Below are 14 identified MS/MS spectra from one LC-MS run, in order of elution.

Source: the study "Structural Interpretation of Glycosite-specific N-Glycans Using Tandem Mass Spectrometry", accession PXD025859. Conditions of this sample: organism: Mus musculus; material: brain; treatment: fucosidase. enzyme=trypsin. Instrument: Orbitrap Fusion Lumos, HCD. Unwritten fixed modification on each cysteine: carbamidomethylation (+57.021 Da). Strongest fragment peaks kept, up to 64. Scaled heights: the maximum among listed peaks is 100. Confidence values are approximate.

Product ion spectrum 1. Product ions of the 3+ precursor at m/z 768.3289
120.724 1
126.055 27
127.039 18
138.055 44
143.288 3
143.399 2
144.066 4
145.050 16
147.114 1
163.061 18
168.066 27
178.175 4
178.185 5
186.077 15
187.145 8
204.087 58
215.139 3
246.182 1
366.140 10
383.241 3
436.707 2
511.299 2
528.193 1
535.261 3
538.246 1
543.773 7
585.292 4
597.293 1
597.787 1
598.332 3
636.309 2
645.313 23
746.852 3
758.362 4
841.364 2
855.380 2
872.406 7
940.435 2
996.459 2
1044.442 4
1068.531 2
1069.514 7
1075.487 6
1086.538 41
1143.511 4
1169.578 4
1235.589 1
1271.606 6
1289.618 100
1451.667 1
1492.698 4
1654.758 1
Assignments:
147.11 → y(1)
246.18 → y(2)
383.24 → y(3)
511.30 → y(5)
598.33 → y(6)
758.36 → y(7)
872.41 → y(8)
436.71 → y(8)++
215.14 → b(2)
841.36 → b(8)
940.44 → b(9)
855.38 → y(8)-NH3
187.15 → a(2)
138.06 → HexNAc fragment oxonium
144.07 → HexNAc fragment oxonium
168.07 → HexNAc-2H2O oxonium
186.08 → HexNAc-H2O oxonium
204.09 → HexNAc oxonium
366.14 → HexHexNAc oxonium
528.19 → Hex2HexNAc oxonium
543.77 → Y0++
645.31 → Y1++
746.85 → Y2++
1086.54 → Y0
1289.62 → Y1
1492.70 → Y2
1654.76 → Y3
Peptide candidates:
1. TLN[+1216.4229]CSGAHVK	fairly high, 90%
Mods: an N-glycan of composition HexNAc2Hex5 on N3 | Formula: C90H151N17O50S | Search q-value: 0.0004 | Species: Mus musculus | Measured neutral mass: 2301.965 Da

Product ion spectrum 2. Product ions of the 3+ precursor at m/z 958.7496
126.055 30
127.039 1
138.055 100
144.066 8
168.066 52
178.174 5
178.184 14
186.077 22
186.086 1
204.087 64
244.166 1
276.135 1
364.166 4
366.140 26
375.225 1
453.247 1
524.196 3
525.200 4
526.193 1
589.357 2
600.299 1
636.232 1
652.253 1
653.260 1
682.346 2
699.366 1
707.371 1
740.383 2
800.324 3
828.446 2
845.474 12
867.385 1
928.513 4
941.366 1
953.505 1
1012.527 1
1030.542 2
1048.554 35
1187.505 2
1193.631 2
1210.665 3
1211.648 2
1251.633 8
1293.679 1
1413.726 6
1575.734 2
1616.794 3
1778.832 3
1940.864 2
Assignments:
375.23 → y(3)
589.36 → y(5)
186.09 → b(2)
600.30 → b(6)
699.37 → b(7)
453.25 → b(5)-H2O
682.35 → b(7)-NH3
138.06 → HexNAc fragment oxonium
144.07 → HexNAc fragment oxonium
168.07 → HexNAc-2H2O oxonium
186.08 → HexNAc-H2O oxonium
204.09 → HexNAc oxonium
366.14 → HexHexNAc oxonium
845.47 → Y0
1048.55 → Y1
1251.63 → Y2
1575.73 → Y4
Peptide candidates:
1. ANATIEVK with an N-glycan of about 2029 Da, composition not settled	fairly high, 90%
Measured neutral mass: 2873.227 Da

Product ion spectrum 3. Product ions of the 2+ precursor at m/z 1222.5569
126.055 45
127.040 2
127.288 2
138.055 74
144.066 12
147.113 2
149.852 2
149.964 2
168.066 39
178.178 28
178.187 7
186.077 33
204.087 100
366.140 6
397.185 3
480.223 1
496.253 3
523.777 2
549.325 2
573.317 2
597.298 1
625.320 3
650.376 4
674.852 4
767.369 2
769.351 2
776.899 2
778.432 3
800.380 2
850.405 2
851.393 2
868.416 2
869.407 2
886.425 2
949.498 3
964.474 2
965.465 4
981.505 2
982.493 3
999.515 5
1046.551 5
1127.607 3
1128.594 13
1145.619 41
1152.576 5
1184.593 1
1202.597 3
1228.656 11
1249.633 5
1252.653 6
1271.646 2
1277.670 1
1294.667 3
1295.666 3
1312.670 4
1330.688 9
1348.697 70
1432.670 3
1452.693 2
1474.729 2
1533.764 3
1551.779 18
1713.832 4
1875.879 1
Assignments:
147.11 → y(1)
549.33 → y(5)
650.38 → y(6)
778.43 → y(7)
949.50 → y(9)
1046.55 → y(10)
523.78 → y(10)++
496.25 → b(5)
597.30 → b(6)
886.43 → b(9)
999.52 → b(10)
767.37 → b(8)-H2O
868.42 → b(9)-H2O
869.41 → b(9)-NH3
981.51 → b(10)-H2O
982.49 → b(10)-NH3
138.06 → HexNAc fragment oxonium
144.07 → HexNAc fragment oxonium
168.07 → HexNAc-2H2O oxonium
186.08 → HexNAc-H2O oxonium
204.09 → HexNAc oxonium
366.14 → HexHexNAc oxonium
573.32 → Y0++
674.85 → Y1++
1145.62 → Y0
1348.70 → Y1
1551.78 → Y2
1713.83 → Y3
1875.88 → Y4
397.19 → internal PGNQ
Peptide candidates:
1. VPGN[+1298.4760]QTSTTLK	fairly high, 90%
Mods: an N-glycan of composition HexNAc4Hex3 on N4 | Formula: C98H166N18O53 | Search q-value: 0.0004 | Measured neutral mass: 2443.099 Da

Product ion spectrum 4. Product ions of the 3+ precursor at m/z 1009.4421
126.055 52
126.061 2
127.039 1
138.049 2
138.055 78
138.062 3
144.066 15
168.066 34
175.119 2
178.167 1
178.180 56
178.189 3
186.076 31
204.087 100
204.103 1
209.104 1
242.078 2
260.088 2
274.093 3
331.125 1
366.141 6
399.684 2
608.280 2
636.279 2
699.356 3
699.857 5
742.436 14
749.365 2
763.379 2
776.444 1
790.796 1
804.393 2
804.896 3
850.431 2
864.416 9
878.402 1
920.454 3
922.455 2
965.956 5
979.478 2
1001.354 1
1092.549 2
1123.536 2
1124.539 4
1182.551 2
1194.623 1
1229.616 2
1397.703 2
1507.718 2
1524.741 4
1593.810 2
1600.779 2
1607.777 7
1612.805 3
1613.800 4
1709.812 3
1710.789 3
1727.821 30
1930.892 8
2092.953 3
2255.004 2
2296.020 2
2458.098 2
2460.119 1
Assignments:
175.12 → y(1)
1194.62 → y(11)
260.09 → b(3)
331.13 → b(4)
636.28 → b(7)
749.37 → b(8)
878.40 → b(9)
242.08 → b(3)-H2O
608.28 → a(7)
138.06 → HexNAc fragment oxonium
144.07 → HexNAc fragment oxonium
168.07 → HexNAc-2H2O oxonium
186.08 → HexNAc-H2O oxonium
204.09 → HexNAc oxonium
366.14 → HexHexNAc oxonium
864.42 → Y1++
965.96 → Y2++
1524.74 → Y0
1727.82 → Y1
1930.89 → Y2
2092.95 → Y3
2255.00 → Y4
209.10 → internal AH
Peptide candidates:
1. DSGAPAHLESN[+1501.5553]ATVR	fairly high, 90%
Mods: an N-glycan of composition HexNAc5Hex3 on N11 | Formula: C120H196N26O64 | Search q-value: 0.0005 | Measured neutral mass: 3025.304 Da

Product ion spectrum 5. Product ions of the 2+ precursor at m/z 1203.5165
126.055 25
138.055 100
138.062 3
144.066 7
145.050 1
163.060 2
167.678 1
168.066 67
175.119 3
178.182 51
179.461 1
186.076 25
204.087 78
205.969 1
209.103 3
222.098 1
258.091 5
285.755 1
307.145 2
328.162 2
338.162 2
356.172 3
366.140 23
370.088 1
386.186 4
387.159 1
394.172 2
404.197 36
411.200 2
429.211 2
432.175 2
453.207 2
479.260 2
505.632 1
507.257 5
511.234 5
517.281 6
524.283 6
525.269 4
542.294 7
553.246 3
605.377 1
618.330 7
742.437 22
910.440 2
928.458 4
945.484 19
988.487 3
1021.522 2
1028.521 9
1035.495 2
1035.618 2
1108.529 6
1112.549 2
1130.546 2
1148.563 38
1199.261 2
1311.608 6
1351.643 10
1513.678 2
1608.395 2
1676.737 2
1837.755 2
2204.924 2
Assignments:
307.15 → y(2)
404.20 → y(3)
517.28 → y(4)
618.33 → y(5)
328.16 → b(4)
429.21 → b(5)
542.29 → b(6)
386.19 → y(3)-H2O
411.20 → b(5)-H2O
524.28 → b(6)-H2O
525.27 → b(6)-NH3
138.06 → HexNAc fragment oxonium
144.07 → HexNAc fragment oxonium
168.07 → HexNAc-2H2O oxonium
186.08 → HexNAc-H2O oxonium
204.09 → HexNAc oxonium
366.14 → HexHexNAc oxonium
945.48 → Y0
1148.56 → Y1
1351.64 → Y2
258.09 → internal PC
Peptide candidates:
1. GGN[+1460.5288]VTLPCK	fairly high, 90%
Mods: an N-glycan of composition HexNAc4Hex4 on N3 | Formula: C95H160N16O53S | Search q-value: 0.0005 | Measured neutral mass: 2405.018 Da

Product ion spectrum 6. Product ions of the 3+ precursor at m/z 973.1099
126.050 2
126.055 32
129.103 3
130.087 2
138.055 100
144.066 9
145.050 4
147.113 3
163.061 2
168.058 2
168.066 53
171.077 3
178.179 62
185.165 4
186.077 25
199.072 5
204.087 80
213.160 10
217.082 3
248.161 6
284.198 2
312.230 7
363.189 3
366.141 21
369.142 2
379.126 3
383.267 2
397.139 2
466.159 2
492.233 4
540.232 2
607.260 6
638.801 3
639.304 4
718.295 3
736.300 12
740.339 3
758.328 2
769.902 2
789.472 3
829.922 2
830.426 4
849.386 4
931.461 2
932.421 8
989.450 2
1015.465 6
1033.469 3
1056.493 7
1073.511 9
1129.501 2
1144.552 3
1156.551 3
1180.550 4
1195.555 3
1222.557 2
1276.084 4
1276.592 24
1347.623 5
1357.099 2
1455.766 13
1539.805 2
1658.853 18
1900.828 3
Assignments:
147.11 → y(1)
248.16 → y(2)
1073.51 → y(10)
1144.55 → y(11)
213.16 → b(2)
312.23 → b(3)
383.27 → b(4)
129.10 → y(1)-H2O
130.09 → y(1)-NH3
1056.49 → y(10)-NH3
185.17 → a(2)
138.06 → HexNAc fragment oxonium
144.07 → HexNAc fragment oxonium
168.07 → HexNAc-2H2O oxonium
186.08 → HexNAc-H2O oxonium
204.09 → HexNAc oxonium
366.14 → HexHexNAc oxonium
1455.77 → Y0
1658.85 → Y1
199.07 → internal SE-H2O
217.08 → internal SE
284.20 → internal LVA
540.23 → internal PPSEE
Peptide candidates:
1. VLVAPPSEEAN[+1460.5288]TTK via the M+1 peak	fairly high, 90%
Mods: an N-glycan of composition HexNAc4Hex4 on N11 | Formula: C119H198N20O63 | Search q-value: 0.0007 | Species: Mus musculus | Measured neutral mass: 2916.308 Da (M+1 peak)

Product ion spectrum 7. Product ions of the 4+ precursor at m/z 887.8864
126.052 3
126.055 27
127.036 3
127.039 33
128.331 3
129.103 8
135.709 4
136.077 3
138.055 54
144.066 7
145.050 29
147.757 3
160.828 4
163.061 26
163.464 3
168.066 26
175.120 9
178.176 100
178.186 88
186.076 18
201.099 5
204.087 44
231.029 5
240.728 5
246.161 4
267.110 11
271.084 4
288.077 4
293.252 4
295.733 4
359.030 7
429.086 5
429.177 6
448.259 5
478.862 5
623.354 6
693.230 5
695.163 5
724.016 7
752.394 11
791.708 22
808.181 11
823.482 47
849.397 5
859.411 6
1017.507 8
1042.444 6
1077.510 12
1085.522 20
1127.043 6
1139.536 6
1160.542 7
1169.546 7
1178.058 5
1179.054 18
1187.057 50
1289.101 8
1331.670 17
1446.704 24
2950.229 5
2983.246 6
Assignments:
175.12 → y(1)
623.35 → y(5)
752.39 → y(6)
1017.51 → y(8)
1331.67 → y(11)
1446.70 → y(12)
267.11 → b(2)
138.06 → HexNAc fragment oxonium
144.07 → HexNAc fragment oxonium
168.07 → HexNAc-2H2O oxonium
186.08 → HexNAc-H2O oxonium
204.09 → HexNAc oxonium
724.02 → Y0+++
791.71 → Y1+++
859.41 → Y2+++
1085.52 → Y0++
1187.06 → Y1++
Peptide candidates:
1. HEN[+1378.4757]NTKDNSIQHEFSLTR	fairly high, 90%
Mods: an N-glycan of composition HexNAc2Hex6 on N3 | Formula: C142H226N32O73 | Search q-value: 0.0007 | Species: Mus musculus | Measured neutral mass: 3547.516 Da

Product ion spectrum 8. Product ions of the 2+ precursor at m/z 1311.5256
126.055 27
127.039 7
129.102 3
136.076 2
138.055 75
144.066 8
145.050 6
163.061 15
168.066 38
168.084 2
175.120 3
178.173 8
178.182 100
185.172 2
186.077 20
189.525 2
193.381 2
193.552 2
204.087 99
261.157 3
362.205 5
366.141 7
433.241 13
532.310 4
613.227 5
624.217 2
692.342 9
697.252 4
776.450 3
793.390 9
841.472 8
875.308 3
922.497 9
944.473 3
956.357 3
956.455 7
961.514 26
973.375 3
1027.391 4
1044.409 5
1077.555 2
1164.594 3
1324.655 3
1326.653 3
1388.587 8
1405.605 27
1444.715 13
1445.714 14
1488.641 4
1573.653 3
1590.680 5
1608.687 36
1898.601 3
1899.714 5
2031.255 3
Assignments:
261.16 → y(2)
362.21 → y(3)
433.24 → y(4)
532.31 → y(5)
692.34 → y(6)
793.39 → y(7)
956.46 → y(8)
613.23 → b(5)
973.38 → b(8)
1044.41 → b(9)
129.10 → y(1)-H2O
697.25 → b(6)-NH3
956.36 → b(8)-NH3
1027.39 → b(9)-NH3
138.06 → HexNAc fragment oxonium
144.07 → HexNAc fragment oxonium
168.07 → HexNAc-2H2O oxonium
186.08 → HexNAc-H2O oxonium
204.09 → HexNAc oxonium
366.14 → HexHexNAc oxonium
1405.61 → Y0
1608.69 → Y1
136.08 → imm Y
Peptide candidates:
1. DYGN[+1216.4229]YTCVATNK	fairly high, 90%
Mods: an N-glycan of composition HexNAc2Hex5 on N4 | Formula: C105H164N18O57S | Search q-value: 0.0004 | Measured neutral mass: 2621.037 Da

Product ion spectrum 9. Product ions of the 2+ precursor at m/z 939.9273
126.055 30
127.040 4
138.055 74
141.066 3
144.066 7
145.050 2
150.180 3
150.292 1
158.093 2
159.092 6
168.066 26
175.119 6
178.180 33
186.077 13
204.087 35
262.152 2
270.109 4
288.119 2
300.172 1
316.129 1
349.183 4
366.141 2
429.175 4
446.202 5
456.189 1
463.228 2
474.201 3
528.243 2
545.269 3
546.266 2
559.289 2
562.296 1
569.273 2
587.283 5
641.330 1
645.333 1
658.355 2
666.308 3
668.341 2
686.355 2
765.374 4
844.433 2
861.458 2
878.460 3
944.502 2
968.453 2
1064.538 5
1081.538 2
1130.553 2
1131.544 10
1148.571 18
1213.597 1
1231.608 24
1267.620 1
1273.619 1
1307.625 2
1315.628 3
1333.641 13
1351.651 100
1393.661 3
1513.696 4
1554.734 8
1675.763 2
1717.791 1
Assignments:
175.12 → y(1)
262.15 → y(2)
349.18 → y(3)
463.23 → y(4)
562.30 → y(5)
861.46 → y(7)
288.12 → b(3)
474.20 → b(4)
587.28 → b(5)
686.36 → b(6)
158.09 → y(1)-NH3
446.20 → y(4)-NH3
545.27 → y(5)-NH3
658.36 → y(6)-NH3
844.43 → y(7)-NH3
141.07 → b(2)-H2O
270.11 → b(3)-H2O
456.19 → b(4)-H2O
569.27 → b(5)-H2O
668.34 → b(6)-H2O
559.29 → a(5)
138.06 → HexNAc fragment oxonium
144.07 → HexNAc fragment oxonium
168.07 → HexNAc-2H2O oxonium
186.08 → HexNAc-H2O oxonium
204.09 → HexNAc oxonium
366.14 → HexHexNAc oxonium
1148.57 → Y0
1351.65 → Y1
1554.73 → Y2
300.17 → internal WL
316.13 → internal EW
159.09 → imm W
Peptide candidates:
1. GTEWLVNSSR carrying about 730 Da of N-glycan of unsettled composition	fairly high, 90%
Measured neutral mass: 1877.840 Da

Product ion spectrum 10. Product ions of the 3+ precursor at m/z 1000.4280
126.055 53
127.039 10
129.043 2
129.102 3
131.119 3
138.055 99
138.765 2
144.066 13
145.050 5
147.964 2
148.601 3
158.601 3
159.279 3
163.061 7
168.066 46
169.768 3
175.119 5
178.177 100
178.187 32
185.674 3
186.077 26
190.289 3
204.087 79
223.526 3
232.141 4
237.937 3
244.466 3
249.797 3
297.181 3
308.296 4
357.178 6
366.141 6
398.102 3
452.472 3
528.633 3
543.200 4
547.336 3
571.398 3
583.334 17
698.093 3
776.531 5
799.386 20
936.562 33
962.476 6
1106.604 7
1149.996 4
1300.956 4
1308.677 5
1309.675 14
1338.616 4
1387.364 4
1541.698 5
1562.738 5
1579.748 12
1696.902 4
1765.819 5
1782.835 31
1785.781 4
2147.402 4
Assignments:
175.12 → y(1)
232.14 → y(2)
583.33 → y(5)
962.48 → y(8)
1338.62 → y(11)
357.18 → b(3)
138.06 → HexNAc fragment oxonium
144.07 → HexNAc fragment oxonium
168.07 → HexNAc-2H2O oxonium
186.08 → HexNAc-H2O oxonium
204.09 → HexNAc oxonium
366.14 → HexHexNAc oxonium
1579.75 → Y0
1782.84 → Y1
Peptide candidates:
1. IQDFN[+1419.5022]YTDHTLGR	fairly high, 90%
Mods: an N-glycan of composition HexNAc3Hex5 on N5 | Formula: C123H191N23O63 | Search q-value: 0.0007 | Measured neutral mass: 2998.262 Da

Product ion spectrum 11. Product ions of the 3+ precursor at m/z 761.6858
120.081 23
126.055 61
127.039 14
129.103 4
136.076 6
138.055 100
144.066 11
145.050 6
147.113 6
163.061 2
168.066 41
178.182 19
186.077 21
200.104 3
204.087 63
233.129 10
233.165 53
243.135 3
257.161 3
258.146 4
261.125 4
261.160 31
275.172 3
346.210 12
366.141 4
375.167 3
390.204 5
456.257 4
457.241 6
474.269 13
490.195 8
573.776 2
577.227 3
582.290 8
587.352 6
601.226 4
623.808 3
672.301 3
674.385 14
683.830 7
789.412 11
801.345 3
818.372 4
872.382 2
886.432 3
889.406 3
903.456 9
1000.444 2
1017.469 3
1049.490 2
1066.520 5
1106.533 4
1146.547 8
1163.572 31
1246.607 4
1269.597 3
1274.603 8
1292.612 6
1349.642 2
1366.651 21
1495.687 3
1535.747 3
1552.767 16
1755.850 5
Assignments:
147.11 → y(1)
275.17 → y(2)
346.21 → y(3)
474.27 → y(4)
587.35 → y(5)
674.39 → y(6)
789.41 → y(7)
903.46 → y(8)
1066.52 → y(9)
1163.57 → y(10)
582.29 → y(10)++
1292.61 → y(11)
261.16 → b(2)
390.20 → b(3)
129.10 → y(1)-H2O
257.16 → y(2)-H2O
258.15 → y(2)-NH3
456.26 → y(4)-H2O
457.24 → y(4)-NH3
886.43 → y(8)-NH3
1049.49 → y(9)-NH3
1146.55 → y(10)-NH3
573.78 → y(10)-NH3++
1274.60 → y(11)-H2O
233.17 → a(2)
138.06 → HexNAc fragment oxonium
144.07 → HexNAc fragment oxonium
168.07 → HexNAc-2H2O oxonium
186.08 → HexNAc-H2O oxonium
204.09 → HexNAc oxonium
366.14 → HexHexNAc oxonium
1552.77 → Y0
1755.85 → Y1
200.10 → internal QA
233.13 → internal PY-CO
243.14 → internal LE
261.13 → internal PY
375.17 → internal PYN
490.20 → internal PYND
577.23 → internal PYNDS
120.08 → imm F
136.08 → imm Y
Peptide candidates:
1. FLEPYN[+730.2644]DSIQAQK	fairly high, 90%
Mods: an N-glycan of composition HexNAc2Hex2 on N6 | Formula: C98H151N19O43 | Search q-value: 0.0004 | Measured neutral mass: 2282.036 Da

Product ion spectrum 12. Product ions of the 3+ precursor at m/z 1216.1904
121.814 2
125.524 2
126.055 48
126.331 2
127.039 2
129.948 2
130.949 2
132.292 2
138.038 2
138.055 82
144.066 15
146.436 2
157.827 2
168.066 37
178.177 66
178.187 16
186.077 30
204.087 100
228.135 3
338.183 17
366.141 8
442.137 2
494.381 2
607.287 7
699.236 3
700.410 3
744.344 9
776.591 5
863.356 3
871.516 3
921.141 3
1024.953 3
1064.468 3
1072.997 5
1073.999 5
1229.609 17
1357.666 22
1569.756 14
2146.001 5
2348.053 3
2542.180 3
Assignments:
338.18 → y(2)
607.29 → y(5)
744.34 → y(6)
1229.61 → y(10)
1357.67 → y(12)
1569.76 → y(14)
228.14 → b(2)
138.06 → HexNAc fragment oxonium
144.07 → HexNAc fragment oxonium
168.07 → HexNAc-2H2O oxonium
186.08 → HexNAc-H2O oxonium
204.09 → HexNAc oxonium
366.14 → HexHexNAc oxonium
1073.00 → Y0++
2348.05 → Y1
Peptide candidates:
1. N[+1501.5553]LTSCPDGAPFIQHGPDYR	fairly high, 90%
Mods: an N-glycan of composition HexNAc5Hex3 on N1 | Formula: C151H232N32O70S | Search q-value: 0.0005 | Species: Mus musculus | Measured neutral mass: 3645.549 Da

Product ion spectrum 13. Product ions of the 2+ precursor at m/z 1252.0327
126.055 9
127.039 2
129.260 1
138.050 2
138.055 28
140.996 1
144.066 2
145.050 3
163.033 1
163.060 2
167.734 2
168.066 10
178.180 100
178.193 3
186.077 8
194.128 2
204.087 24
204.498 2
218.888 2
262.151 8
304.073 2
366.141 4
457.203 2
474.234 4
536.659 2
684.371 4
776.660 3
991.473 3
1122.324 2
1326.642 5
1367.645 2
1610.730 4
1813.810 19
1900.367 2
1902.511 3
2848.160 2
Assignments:
262.15 → y(2)
474.23 → y(4)
684.37 → y(6)
991.47 → y(8)
457.20 → y(4)-NH3
138.06 → HexNAc fragment oxonium
144.07 → HexNAc fragment oxonium
168.07 → HexNAc-2H2O oxonium
186.08 → HexNAc-H2O oxonium
204.09 → HexNAc oxonium
366.14 → HexHexNAc oxonium
1610.73 → Y0
1813.81 → Y1
Peptide candidates:
1. FEN[+892.3172]QTCFPLPDSR	fairly high, 90%
Mods: an N-glycan of composition HexNAc2Hex3 on N3 | Formula: C104H159N21O48S | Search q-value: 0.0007 | Species: Mus musculus | Measured neutral mass: 2502.051 Da

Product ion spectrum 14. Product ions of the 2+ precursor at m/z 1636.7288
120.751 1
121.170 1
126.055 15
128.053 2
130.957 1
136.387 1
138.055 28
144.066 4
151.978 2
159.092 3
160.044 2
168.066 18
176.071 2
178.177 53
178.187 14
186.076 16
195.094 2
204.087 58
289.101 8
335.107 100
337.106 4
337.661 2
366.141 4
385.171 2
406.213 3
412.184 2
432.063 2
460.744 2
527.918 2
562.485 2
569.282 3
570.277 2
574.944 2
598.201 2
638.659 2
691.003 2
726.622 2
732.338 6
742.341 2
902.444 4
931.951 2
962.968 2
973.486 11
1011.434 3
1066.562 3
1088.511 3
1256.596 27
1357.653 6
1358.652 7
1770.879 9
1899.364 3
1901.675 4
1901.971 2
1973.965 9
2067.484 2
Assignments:
406.21 → y(3)
569.28 → y(4)
732.34 → y(5)
902.44 → y(7)
973.49 → y(8)
1088.51 → y(9)
1256.60 → y(11)
1357.65 → y(12)
138.06 → HexNAc fragment oxonium
144.07 → HexNAc fragment oxonium
168.07 → HexNAc-2H2O oxonium
186.08 → HexNAc-H2O oxonium
204.09 → HexNAc oxonium
366.14 → HexHexNAc oxonium
1770.88 → Y0
1973.97 → Y1
385.17 → internal TPAD
412.18 → internal PADAG
1358.65 → y(12) isotope
Peptide candidates:
1. ISN[+1501.5553]VTPADAGIYYCVK	fairly high, 90%
Mods: an N-glycan of composition HexNAc5Hex3 on N3 | Formula: C137H218N24O65S | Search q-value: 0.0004 | Species: Mus musculus | Measured neutral mass: 3271.443 Da